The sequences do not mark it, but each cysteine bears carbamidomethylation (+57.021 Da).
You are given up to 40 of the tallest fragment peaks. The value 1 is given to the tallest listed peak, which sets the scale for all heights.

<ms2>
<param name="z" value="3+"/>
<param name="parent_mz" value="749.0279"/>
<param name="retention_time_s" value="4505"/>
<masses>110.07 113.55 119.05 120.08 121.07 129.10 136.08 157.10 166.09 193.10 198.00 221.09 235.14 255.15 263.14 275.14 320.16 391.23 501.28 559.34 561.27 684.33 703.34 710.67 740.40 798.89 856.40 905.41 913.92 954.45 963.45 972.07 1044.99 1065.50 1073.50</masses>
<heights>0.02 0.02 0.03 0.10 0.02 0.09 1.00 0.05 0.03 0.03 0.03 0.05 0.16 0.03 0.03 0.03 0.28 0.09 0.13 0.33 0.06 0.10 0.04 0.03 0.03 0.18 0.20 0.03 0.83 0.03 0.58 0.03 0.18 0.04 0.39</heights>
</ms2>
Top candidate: VGYVDDTQFVRFDSDAASPR (0.99)
Formula: C98H145N27O34
Error: +7.6 ppm
Matched intensity: 86%
Bonds covered: 10 of 19
Observed mass: 2244.062 Da
Residues the ladder does not order: T7-Q8, F9-V10, R11-D13, S14-D15, A16-R20
Annotated peaks: 120.08: imm F, 129.10: a2, 136.08: imm Y, 157.10: b2, 193.10: internal GY-CO, 221.09: internal GY, 235.14: internal YV-CO, 255.15: y2-NH3, 263.14: internal YV, 320.16: b3, 501.28: y5, 561.27: y10++, 684.33: y12++, 703.34: y7, 798.89: y14++, 856.40: y15++, 905.41: y16-NH3++, 913.92: y16++, 954.45: y17-H2O++, 963.45: y17++, 1044.99: y18++, 1073.50: y19++

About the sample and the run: The sample under study is from Homo sapiens. Sample details: material: cells; extract: HLA class I bound peptides (immunoprecipitation); method: Q Exactive. The experiment used HCD for fragmentation.